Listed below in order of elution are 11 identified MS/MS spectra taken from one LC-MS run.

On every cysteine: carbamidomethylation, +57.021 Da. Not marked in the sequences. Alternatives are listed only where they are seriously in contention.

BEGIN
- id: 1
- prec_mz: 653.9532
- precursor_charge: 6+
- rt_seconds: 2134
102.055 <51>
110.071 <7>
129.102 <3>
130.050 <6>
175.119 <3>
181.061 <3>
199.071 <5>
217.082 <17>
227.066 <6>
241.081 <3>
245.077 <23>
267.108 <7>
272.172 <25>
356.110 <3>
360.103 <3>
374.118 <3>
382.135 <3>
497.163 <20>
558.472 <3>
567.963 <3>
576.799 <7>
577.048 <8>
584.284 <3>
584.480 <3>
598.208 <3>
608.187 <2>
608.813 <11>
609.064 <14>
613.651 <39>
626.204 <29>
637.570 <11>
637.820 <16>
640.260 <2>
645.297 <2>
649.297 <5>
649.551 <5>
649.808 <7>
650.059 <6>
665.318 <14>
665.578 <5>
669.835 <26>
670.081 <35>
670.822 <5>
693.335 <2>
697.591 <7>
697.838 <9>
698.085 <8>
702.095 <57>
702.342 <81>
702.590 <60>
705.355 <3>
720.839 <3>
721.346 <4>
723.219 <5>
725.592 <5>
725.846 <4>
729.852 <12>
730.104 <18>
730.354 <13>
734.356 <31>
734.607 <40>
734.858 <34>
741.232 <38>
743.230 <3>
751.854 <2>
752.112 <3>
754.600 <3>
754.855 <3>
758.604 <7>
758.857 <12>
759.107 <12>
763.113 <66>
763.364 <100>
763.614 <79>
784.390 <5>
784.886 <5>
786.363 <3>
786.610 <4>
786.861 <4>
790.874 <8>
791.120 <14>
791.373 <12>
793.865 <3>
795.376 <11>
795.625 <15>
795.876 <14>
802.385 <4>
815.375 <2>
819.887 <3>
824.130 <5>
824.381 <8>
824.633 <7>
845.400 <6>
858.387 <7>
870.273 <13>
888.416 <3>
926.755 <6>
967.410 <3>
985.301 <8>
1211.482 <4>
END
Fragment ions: 102.055 is imm(E), 613.651 is y15(3+), 741.232 is b6, 626.204 is b5, 272.172 is y2, 497.163 is b4, 870.273 is b7, 985.301 is b8, 267.108 is b2, 110.071 is imm(H), 723.219 is b6-H2O, 567.963 is y14(3+), 382.135 is b3, 598.208 is a5, 175.119 is y1
Best match: HEDDEDEDEEEDQPRPDHPPQRPSRPEQQEPR (confidence 0.90)

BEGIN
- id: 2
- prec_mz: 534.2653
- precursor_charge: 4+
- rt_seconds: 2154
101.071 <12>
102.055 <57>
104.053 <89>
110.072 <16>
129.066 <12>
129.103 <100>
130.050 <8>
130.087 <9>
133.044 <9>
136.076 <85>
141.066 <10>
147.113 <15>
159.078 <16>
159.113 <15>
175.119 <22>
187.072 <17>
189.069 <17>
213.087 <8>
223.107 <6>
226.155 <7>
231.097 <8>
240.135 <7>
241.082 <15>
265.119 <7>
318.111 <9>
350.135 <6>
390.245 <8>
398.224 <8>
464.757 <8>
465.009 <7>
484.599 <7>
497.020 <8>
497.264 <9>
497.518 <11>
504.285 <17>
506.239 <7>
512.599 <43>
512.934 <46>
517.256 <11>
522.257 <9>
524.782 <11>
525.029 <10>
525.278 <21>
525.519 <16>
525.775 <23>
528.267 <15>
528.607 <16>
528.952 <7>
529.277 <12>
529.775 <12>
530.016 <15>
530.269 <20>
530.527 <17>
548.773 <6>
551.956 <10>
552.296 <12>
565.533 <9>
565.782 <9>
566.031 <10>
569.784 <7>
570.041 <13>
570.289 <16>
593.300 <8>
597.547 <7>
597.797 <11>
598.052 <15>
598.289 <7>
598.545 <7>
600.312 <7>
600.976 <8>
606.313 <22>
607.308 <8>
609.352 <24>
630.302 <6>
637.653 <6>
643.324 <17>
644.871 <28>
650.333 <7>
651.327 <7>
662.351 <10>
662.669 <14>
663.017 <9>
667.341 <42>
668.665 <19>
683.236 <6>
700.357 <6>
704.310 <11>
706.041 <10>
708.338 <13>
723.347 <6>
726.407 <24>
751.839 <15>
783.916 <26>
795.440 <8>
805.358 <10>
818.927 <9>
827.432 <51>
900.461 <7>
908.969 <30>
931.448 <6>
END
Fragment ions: 129.103 is y1-H2O, 104.053 is imm(M), 136.076 is imm(Y), 102.055 is imm(E), 827.432 is y14(2+), 908.969 is y15(2+), 644.871 is y11(2+), 783.916 is y13(2+), 726.407 is y12(2+), 609.352 is y10(2+), 606.313 is y15(3+), 189.069 is b2, 147.113 is y1, 101.071 is imm(Q), 552.296 is y14(3+) M+1, 551.956 is y14(3+), 318.111 is b3, 818.927 is y14-NH3(2+), 130.087 is y1-NH3, 484.599 is y12(3+), 900.461 is y15-NH3(2+), 350.135 is int GEY, 683.236 is b6
Best match: MGEYSDYATQKARETKQK (confidence 0.90)

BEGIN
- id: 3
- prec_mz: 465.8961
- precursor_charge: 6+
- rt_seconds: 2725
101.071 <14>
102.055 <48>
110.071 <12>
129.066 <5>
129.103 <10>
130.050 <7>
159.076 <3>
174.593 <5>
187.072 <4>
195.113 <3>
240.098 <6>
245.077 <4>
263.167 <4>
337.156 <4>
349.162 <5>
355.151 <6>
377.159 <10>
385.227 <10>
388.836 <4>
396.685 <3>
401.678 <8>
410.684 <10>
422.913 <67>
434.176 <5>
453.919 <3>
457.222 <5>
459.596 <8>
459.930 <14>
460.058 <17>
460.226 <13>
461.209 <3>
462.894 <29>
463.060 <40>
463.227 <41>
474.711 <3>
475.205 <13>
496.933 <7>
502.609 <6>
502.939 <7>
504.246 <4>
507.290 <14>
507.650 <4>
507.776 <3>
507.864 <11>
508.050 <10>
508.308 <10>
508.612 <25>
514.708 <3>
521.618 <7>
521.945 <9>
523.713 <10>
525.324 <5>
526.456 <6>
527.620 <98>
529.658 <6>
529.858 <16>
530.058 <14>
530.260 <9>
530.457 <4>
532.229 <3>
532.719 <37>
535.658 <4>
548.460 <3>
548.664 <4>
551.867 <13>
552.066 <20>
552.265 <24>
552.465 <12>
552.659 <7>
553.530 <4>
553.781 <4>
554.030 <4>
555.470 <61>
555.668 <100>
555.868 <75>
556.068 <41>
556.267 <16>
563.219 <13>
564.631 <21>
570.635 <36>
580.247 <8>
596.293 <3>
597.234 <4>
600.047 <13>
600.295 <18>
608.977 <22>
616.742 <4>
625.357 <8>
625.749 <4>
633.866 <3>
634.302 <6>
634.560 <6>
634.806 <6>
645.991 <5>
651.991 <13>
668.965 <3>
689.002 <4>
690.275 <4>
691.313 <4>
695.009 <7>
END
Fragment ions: 527.620 is y13(3+), 422.913 is y10(3+), 102.055 is imm(E), 463.227 is p-NH3(6+) M+1, 463.060 is p-NH3(6+), 532.719 is b9-NH3(2+), 570.635 is y14(3+), 462.894 is p-H2O(6+), 508.612 is y12(3+), 608.977 is y15(3+), 101.071 is a1, 507.290 is y8(2+), 563.219 is b5-NH3, 651.991 is y16(3+), 475.205 is b8-NH3(2+), 110.071 is imm(H), 377.159 is b3-NH3, 385.227 is y6(2+), 410.684 is b7-NH3(2+), 625.357 is y10-NH3(2+), 580.247 is b5, 695.009 is y17(3+), 240.098 is b2-NH3, 434.176 is b4-NH3, 525.324 is y4, 263.167 is y4(2+), 597.234 is b10-NH3(2+), 625.749 is b11-NH3(2+), 690.275 is b12-NH3(2+), 691.313 is b6-NH3, 474.711 is b8-H2O(2+), 633.866 is y10(2+), 532.229 is b9-H2O(2+)
Best match: QQHGEKEEDEGEQPRPFPFPRPR (confidence 0.99)

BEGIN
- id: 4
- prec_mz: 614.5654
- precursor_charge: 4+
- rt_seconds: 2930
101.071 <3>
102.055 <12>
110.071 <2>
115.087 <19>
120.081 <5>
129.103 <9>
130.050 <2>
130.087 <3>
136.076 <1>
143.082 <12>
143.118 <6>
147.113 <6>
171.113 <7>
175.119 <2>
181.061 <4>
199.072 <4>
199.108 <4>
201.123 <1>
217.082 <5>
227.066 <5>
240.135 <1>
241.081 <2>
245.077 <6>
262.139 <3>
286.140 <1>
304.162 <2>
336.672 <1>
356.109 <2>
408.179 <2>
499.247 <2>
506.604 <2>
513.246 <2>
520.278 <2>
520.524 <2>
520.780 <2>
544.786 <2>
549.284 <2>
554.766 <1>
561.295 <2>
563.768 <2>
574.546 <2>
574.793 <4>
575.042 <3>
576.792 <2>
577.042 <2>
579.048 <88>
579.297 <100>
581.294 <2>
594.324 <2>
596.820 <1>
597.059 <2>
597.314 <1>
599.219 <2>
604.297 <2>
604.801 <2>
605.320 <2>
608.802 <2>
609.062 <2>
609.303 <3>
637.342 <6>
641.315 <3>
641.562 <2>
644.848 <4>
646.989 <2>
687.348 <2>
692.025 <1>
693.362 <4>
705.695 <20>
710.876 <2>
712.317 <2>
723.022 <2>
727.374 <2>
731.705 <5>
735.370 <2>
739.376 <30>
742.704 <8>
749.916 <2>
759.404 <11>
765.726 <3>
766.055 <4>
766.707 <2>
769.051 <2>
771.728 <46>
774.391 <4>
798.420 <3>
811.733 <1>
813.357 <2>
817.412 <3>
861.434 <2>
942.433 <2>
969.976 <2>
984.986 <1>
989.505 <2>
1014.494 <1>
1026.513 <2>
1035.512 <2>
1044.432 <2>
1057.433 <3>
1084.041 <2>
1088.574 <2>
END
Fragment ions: 579.297 is y20(4+) M+1, 579.048 is y20(4+), 771.728 is y20(3+), 739.376 is y19(3+), 705.695 is y18(3+), 115.087 is a2, 102.055 is imm(E), 143.082 is b2, 129.103 is y1-H2O, 147.113 is y1, 644.848 is y11(2+), 130.087 is y1-NH3, 101.071 is imm(Q), 262.139 is y2, 989.505 is y8, 749.916 is y13(2+), 1088.574 is y9, 544.786 is y9(2+), 594.324 is y10(2+), 240.135 is b3
Best match: AAPTGNERCPLTVVQSRNELDK (confidence 0.99)

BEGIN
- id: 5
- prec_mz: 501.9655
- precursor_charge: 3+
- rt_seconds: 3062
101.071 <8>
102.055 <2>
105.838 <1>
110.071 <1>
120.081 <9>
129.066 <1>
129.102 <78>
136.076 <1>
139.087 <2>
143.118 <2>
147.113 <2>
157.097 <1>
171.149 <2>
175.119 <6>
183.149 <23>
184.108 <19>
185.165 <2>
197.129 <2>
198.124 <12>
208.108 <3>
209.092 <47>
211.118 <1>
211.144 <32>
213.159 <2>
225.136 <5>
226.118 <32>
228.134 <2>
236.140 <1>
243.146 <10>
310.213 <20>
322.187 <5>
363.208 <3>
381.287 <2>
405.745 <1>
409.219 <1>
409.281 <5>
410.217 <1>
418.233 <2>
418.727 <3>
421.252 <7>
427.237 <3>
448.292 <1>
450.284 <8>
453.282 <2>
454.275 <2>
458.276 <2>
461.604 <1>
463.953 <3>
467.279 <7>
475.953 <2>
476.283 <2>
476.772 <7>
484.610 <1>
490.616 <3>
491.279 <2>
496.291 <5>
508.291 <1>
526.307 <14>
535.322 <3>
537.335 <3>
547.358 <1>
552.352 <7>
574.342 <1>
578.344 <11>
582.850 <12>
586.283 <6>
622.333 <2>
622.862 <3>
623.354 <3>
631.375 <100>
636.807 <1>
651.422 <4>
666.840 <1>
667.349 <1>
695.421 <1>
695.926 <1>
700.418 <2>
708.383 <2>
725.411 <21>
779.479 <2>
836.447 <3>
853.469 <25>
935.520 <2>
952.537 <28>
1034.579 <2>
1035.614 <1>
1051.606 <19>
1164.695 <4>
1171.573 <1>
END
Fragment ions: 631.375 is y10(2+), 226.118 is b2-NH3, 211.144 is int PL, 952.537 is y7, 853.469 is y6, 183.149 is int PL-CO, 725.411 is y5, 310.213 is int PLV, 1051.606 is y8, 526.307 is y8(2+), 582.850 is y9(2+), 578.344 is y4, 243.146 is b2, 120.081 is imm(F), 101.071 is imm(Q), 450.284 is y3, 552.352 is b5, 476.772 is y7(2+), 421.252 is y10(3+), 175.119 is y1, 225.136 is b2-H2O, 496.291 is p-NH3(3+), 409.281 is int PLVV, 322.187 is y2, 1164.695 is y9, 651.422 is b6, 622.862 is y10-NH3(2+), 418.727 is y6-NH3(2+), 836.447 is y6-NH3, 427.237 is y6(2+), 535.322 is b5-NH3, 363.208 is y5(2+), 463.953 is y11(3+), 228.134 is int VQ, 935.520 is y7-NH3, 185.165 is int LV-CO, 453.282 is b4, 1034.579 is y8-NH3, 708.383 is y5-NH3, 779.479 is b7, 213.159 is int LV, 695.926 is y11(2+) M+1, 695.421 is y11(2+)
Best match: NKPLVVQFQKFR (confidence 0.99)

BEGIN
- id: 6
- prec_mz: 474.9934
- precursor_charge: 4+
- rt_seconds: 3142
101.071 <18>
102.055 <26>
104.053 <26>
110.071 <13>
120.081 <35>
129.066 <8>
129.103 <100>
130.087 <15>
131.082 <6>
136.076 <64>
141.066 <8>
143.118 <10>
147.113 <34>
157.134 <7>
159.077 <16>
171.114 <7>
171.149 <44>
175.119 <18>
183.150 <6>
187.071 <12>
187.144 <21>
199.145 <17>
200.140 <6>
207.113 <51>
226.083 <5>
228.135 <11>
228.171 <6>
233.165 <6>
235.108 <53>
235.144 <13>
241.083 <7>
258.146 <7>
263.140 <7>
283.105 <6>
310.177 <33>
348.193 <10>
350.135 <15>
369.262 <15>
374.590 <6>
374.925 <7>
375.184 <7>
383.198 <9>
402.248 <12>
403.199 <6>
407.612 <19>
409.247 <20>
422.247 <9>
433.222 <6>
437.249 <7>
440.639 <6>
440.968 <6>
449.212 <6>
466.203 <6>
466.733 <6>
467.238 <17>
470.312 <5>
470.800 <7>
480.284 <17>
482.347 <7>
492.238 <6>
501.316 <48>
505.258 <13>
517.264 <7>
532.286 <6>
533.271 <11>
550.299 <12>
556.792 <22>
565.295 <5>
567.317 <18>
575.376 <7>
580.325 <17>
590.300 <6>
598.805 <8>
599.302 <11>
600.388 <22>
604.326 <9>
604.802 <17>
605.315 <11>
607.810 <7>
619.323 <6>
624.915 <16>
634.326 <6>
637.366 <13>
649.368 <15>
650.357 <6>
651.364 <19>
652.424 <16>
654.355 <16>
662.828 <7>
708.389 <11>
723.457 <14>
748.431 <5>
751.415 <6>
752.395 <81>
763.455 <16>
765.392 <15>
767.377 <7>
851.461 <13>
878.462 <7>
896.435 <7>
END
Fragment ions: 129.103 is y1-H2O, 136.076 is imm(Y), 235.108 is b2, 207.113 is a2, 120.081 is imm(F), 147.113 is y1, 310.177 is y2, 104.053 is imm(M), 102.055 is imm(E), 556.792 is b10(2+), 409.247 is y3, 567.317 is y5, 480.284 is y4, 654.355 is y6, 130.087 is y1-NH3, 110.071 is imm(H), 348.193 is b3, 258.146 is int SAV, 517.264 is y14(3+), 767.377 is y7-H2O, 449.212 is y8-NH3(2+)
Best match: SFLPSKHSVEMSSAVYK (confidence 0.99)

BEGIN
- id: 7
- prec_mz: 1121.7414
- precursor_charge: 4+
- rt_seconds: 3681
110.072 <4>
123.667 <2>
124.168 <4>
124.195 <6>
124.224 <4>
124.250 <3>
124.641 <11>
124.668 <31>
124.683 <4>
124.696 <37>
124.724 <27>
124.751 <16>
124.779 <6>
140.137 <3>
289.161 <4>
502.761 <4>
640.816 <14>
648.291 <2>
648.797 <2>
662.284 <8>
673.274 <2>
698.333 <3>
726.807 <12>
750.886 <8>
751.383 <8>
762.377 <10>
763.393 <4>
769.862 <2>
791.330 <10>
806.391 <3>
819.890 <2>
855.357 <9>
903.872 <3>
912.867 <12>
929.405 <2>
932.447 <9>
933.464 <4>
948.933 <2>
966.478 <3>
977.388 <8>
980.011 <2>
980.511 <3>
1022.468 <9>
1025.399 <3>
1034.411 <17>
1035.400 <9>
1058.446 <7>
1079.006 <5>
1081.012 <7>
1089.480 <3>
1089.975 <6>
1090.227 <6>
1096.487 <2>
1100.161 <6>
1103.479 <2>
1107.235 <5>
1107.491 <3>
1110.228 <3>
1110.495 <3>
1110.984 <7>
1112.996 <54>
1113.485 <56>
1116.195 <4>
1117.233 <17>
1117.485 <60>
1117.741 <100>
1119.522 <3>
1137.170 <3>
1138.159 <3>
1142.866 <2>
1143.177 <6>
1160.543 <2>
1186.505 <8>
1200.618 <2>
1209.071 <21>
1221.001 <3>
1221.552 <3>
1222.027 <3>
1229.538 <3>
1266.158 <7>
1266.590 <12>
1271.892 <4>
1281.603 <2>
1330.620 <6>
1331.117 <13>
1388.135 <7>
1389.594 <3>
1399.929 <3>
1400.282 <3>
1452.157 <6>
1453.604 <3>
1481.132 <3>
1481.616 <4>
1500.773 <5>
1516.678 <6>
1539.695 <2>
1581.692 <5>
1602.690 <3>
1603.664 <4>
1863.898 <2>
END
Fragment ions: 1117.741 is p-NH3(4+) M+1, 1117.485 is p-NH3(4+), 1209.071 is y20(2+), 1117.233 is p-H2O(4+), 1034.411 is b16(2+), 640.816 is y11(2+), 1331.117 is y22(2+) M+1, 726.807 is b11(2+), 912.867 is b14(2+), 762.377 is y13(2+), 791.330 is b12(2+), 1022.468 is y17(2+), 855.357 is b13(2+), 1186.505 is b9, 977.388 is b15(2+), 662.284 is b10(2+), 1388.135 is y23(2+), 1058.446 is b8, 1516.678 is y25(2+), 1100.161 is y27(3+), 1452.157 is y24(2+), 1330.620 is y22(2+), 1079.006 is y18(2+), 110.072 is imm(H), 289.161 is y3, 502.761 is y9(2+), 1400.282 is y34(3+), 1025.399 is b16-H2O(2+), 806.391 is y20(3+), 698.333 is y12(2+), 1221.001 is b19(2+), 1602.690 is b25(2+), 903.872 is b14-H2O(2+), 1089.480 is y35(4+), 948.933 is y16(2+), 1160.543 is y19(2+), 648.291 is y6, 819.890 is y14(2+), 673.274 is b5, 929.405 is b7
Best match: EREEEQQEQHEEQDENPYIFEEDKDFETRVETEGGR (confidence 0.99)

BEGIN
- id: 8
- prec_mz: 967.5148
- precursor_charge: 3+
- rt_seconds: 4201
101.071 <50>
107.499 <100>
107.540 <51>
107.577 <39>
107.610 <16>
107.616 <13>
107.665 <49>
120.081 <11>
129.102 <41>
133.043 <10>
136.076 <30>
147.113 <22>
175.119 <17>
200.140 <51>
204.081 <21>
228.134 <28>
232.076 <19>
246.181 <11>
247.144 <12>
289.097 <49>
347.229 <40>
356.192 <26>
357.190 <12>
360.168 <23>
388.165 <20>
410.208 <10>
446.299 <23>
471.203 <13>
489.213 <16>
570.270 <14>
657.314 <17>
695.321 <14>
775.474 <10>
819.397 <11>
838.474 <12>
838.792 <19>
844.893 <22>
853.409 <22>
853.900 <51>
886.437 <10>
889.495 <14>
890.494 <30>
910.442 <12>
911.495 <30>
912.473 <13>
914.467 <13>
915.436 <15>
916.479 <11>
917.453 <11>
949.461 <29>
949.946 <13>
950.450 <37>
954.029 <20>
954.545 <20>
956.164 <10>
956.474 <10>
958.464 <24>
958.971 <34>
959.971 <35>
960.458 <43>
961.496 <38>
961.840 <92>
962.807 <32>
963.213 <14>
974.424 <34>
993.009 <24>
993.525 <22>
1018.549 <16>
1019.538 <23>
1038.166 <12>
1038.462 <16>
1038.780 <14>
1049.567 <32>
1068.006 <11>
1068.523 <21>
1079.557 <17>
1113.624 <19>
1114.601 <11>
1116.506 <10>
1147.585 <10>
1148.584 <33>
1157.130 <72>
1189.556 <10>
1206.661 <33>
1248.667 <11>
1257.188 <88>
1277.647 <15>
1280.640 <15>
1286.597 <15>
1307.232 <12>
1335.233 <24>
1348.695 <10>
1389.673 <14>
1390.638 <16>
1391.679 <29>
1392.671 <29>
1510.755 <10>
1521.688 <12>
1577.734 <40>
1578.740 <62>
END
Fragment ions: 961.840 is p-NH3(3+), 1257.188 is y22(2+), 1157.130 is y20(2+), 289.097 is b3, 1206.661 is y21(2+), 1049.567 is y18(2+), 136.076 is imm(Y), 890.494 is y24(3+), 911.495 is b17(2+), 1335.233 is y24(2+), 360.168 is a4, 204.081 is a2, 388.165 is b4, 232.076 is b2, 1113.624 is y19(2+), 1079.557 is y9, 175.119 is y1, 489.213 is b5, 570.270 is b6-H2O, 471.203 is b5-H2O, 1248.667 is y22-NH3(2+), 133.043 is a1
Best match: CAGVTVSKLTLNRNGLHLPSYSPYPR (confidence 0.90)
Probable second peptide in the scan: NLQGENEEEDSGAIVTVK (2+, m/z 966.46): 147.113 is y1, 228.134 is b2, 246.181 is y2, 347.229 is y3, 356.192 is b3, 446.299 is y4, 889.495 is y9, 1018.549 is y10, 1147.585 is y11

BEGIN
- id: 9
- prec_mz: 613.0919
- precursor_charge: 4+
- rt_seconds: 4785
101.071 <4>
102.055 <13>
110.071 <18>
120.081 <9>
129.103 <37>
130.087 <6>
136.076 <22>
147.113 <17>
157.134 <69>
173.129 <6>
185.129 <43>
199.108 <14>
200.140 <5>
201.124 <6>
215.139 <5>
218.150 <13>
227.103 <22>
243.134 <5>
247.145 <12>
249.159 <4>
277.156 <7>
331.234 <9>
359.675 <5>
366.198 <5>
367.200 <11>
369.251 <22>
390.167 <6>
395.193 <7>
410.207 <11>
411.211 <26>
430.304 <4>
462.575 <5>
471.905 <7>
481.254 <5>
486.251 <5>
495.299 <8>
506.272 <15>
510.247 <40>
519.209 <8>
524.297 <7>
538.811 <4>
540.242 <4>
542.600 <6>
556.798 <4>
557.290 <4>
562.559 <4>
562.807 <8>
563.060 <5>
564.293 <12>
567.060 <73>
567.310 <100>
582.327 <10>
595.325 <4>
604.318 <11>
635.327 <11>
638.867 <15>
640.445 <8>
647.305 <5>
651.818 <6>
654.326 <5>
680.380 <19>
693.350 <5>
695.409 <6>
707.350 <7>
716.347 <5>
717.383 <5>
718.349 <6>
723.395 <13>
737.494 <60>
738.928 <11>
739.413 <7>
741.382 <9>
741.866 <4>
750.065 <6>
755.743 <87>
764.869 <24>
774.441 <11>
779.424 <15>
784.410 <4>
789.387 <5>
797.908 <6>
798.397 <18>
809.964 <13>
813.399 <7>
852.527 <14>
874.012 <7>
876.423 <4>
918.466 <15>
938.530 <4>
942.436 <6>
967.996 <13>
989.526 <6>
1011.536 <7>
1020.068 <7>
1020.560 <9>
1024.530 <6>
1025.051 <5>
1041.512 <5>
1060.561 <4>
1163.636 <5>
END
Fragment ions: 567.310 is y21(4+) M+1, 755.743 is y21(3+), 567.060 is y21(4+), 157.134 is a2, 737.494 is y7, 185.129 is b2, 129.103 is y1-H2O, 136.076 is imm(Y), 227.103 is int PE, 369.251 is y7(2+), 680.380 is y19(3+), 110.071 is imm(H), 147.113 is y1, 779.424 is y22(3+), 638.867 is y12(2+), 199.108 is int PE-CO, 852.527 is y8, 102.055 is imm(E), 723.395 is y20(3+), 218.150 is y2, 809.964 is y16(2+), 738.928 is y14(2+), 774.441 is y15(2+), 582.327 is y11(2+), 331.234 is y3, 519.209 is int PEYE, 495.299 is y9(2+), 640.445 is y6, 874.012 is y17(2+), 1020.068 is y19(2+), 130.087 is y1-NH3, 201.124 is y2-NH3, 390.167 is int PEY, 695.409 is y13(2+), 647.305 is int PEYEK, 1163.636 is y11, 200.140 is y2-H2O, 938.530 is y18(2+), 538.811 is y10(2+), 430.304 is y4
Best match: LAPEYEKAASILSSHDPPIVLAK (confidence 0.99)

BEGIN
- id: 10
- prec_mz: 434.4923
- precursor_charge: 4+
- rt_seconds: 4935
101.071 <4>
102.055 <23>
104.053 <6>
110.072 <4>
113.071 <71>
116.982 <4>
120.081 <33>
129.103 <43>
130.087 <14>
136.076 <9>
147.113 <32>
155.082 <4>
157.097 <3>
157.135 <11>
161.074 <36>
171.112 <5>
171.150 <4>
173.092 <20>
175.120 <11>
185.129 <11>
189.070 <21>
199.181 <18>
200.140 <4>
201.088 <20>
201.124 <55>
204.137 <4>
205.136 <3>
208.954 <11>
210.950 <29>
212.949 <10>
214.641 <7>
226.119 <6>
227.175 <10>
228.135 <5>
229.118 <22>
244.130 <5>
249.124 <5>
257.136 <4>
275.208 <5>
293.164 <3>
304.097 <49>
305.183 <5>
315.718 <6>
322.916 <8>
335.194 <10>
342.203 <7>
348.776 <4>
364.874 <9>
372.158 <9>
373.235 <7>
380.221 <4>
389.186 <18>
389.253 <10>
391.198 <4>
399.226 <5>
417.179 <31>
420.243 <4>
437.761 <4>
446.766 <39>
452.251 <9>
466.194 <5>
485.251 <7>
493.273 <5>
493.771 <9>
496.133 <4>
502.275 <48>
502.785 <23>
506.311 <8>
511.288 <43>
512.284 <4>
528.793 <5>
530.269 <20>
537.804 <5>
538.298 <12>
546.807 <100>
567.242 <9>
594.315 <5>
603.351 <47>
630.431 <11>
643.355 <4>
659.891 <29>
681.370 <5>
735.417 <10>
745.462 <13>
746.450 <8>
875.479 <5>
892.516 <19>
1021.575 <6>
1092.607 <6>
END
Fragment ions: 546.807 is y9(2+), 201.124 is int DL-CO, 304.097 is b3, 502.275 is y8-H2O(2+), 603.351 is y10(2+), 511.288 is y8(2+), 129.103 is y1-H2O, 446.766 is y7(2+), 161.074 is a2, 120.081 is imm(F), 147.113 is y1, 417.179 is b4, 659.891 is y11(2+), 102.055 is imm(E), 229.118 is int DL, 189.070 is b2, 173.092 is int AE-CO, 530.269 is b5, 201.088 is int AE, 892.516 is y7, 199.181 is int LL-CO, 389.186 is a4, 130.087 is y1-NH3, 745.462 is y6, 538.298 is y9-NH3(2+), 157.135 is int LA-CO, 630.431 is y5, 185.129 is int LA, 227.175 is int LL, 389.253 is y3, 364.874 is y9(3+), 342.203 is int DLL, 373.235 is y6(2+), 1021.575 is y8, 1092.607 is y9, 104.053 is imm(M), 315.718 is y5(2+), 537.804 is y9-H2O(2+), 275.208 is y2, 228.135 is int IN, 244.130 is int DK, 391.198 is int FDK, 437.761 is y7-H2O(2+), 643.355 is b6, 200.140 is int IN-CO
Best match: GMDLLLAEFDKINKK (confidence 0.99)

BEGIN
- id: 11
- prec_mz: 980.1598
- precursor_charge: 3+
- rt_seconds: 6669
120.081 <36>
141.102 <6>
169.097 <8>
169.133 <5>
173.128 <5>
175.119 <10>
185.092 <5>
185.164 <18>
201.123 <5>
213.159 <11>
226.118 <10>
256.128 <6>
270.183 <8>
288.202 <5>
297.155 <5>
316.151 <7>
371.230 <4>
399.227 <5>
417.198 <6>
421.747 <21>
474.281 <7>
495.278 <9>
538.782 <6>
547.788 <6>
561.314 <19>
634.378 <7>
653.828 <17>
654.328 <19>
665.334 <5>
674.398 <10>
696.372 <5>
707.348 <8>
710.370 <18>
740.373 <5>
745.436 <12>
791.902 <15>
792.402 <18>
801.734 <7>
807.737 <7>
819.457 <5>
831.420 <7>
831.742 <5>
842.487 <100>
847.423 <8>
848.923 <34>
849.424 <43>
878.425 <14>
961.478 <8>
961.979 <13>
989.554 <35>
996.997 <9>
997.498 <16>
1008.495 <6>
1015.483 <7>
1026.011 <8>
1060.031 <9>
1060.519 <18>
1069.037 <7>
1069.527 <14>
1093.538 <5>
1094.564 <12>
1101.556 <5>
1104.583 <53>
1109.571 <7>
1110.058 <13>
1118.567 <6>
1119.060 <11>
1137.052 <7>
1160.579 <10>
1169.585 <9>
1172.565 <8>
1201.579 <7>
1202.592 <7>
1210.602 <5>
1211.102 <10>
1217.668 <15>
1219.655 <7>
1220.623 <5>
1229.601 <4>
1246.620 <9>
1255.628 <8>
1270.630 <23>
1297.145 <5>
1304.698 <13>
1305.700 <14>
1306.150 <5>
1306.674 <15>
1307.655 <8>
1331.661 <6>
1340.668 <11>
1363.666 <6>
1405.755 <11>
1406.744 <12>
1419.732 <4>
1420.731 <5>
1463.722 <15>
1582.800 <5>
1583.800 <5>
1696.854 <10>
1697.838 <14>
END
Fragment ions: 120.081 is imm(F), 1270.630 is y23(2+), 185.164 is a2, 878.425 is y8, 213.159 is b2, 1211.102 is b22(2+) M+1, 1172.565 is y21(2+), 270.183 is b3, 1202.592 is y10 M+1, 1015.483 is y9, 1137.052 is b21(2+), 1201.579 is y10, 1008.495 is y17(2+), 1363.666 is y25(2+), 1093.538 is y19(2+), 201.123 is y2-NH3, 1420.731 is b15-H2O, 399.227 is b4, 1210.602 is b22(2+), 371.230 is a4
Best match: VIGEPVASGLALDESWLWHPDFETAAK (confidence 0.90)
Probable second peptide in the scan: LRHNIGQTSSPDIYNPQAGSVTTATSLDFPALSWLR (4+, m/z 979.25): 175.119 is y1, 288.202 is y2, 474.281 is y3, 561.314 is y4, 634.378 is b5, 674.398 is y5, 745.436 is y6, 819.457 is b7, 842.487 is y7, 989.554 is y8, 1104.583 is y9, 1217.668 is y10, 1304.698 is y11, 1405.755 is y12, 1419.732 is b13, 1582.800 is b14, 1696.854 is b15

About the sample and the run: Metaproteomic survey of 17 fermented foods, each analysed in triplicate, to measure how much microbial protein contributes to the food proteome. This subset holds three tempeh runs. Conditions of this sample: material: tempeh; extract: SDS lysate, S-Trap tryptic peptides. Proteolysis was carried out with trypsin. MS2 spectra: HCD, acquired on Orbitrap Exploris 480.